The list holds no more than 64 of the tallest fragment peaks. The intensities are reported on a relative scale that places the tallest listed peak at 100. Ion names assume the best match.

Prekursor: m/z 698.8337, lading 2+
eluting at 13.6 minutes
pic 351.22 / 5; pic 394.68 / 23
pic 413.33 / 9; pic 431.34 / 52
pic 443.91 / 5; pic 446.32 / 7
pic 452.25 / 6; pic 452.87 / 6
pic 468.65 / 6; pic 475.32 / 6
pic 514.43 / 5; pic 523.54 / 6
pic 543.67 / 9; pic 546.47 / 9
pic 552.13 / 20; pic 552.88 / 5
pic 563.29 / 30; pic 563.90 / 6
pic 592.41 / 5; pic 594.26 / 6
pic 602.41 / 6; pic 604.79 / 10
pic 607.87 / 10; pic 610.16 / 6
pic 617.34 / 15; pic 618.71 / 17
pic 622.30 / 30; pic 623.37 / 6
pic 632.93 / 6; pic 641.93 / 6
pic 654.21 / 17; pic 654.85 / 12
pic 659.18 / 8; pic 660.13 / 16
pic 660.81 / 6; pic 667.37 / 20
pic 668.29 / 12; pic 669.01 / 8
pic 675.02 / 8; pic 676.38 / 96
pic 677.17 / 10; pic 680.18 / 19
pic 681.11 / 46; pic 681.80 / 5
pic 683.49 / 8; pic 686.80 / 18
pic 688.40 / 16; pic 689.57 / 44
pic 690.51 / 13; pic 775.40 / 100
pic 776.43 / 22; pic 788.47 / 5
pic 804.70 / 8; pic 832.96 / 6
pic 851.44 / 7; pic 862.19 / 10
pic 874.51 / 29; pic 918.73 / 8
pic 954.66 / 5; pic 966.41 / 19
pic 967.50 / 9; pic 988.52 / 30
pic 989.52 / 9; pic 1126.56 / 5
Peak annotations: 775.40: y(8); 431.34: y(4); 689.57: precursor-H2O(2+); 563.29: y(11)(2+); 622.30: b(6); 988.52: y(10); 874.51: y(9); 776.43: y(8) 13C; 966.41: b(10); 688.40: y(7); 617.34: y(6); 967.50: b(10) 13C; 413.33: y(4)-H2O; 989.52: y(10) 13C; 851.44: b(9); 594.26: a(6); 623.37: b(6) 13C
Proposed peptides: {"AAEHNVSAADQGAR": "99%"}
Mods: none
Elemental formula: C55H89N21O22
Mass error: +2.7 ppm
Matched intensity: 44%
Bond coverage: 8 of 13
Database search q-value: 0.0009
Organism: Trypanosoma brucei
Neutral mass: 1395.653 Da
Residues whose order the peaks leave open: A1-E3, Q11-R14

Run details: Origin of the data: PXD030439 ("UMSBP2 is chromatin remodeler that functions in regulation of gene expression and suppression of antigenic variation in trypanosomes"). The sample material stems from Trypanosoma brucei. The sample: material: cell lysate; treatment: affinity pull-down with TbUMSBP2 bait; extract: high-salt eluate, SDS-PAGE gel band, tryptic digest. Proteolysis was carried out with trypsin. Precursors were fragmented using CID; instrument: LTQ Orbitrap. Low-resolution MS/MS; allow 0.5 m/z on fragment masses.